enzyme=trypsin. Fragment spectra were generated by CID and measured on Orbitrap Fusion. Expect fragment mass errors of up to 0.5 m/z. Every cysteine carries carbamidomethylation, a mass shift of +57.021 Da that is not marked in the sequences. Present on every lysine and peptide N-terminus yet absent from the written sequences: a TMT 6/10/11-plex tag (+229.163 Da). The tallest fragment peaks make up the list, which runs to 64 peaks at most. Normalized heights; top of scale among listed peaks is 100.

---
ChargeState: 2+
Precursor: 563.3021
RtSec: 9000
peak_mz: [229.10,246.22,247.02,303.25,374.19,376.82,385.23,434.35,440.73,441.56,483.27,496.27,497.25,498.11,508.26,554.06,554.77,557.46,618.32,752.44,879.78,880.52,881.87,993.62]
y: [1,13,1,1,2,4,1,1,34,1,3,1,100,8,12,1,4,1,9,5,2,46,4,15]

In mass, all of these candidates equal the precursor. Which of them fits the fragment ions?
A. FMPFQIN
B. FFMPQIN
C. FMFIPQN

Selected: A, FMPFQIN.

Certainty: confident
Identified fragments: 246.22 y2; 374.19 y3; 508.26 b2; 618.32 y5; 752.44 b4; 880.52 b5; 993.62 b6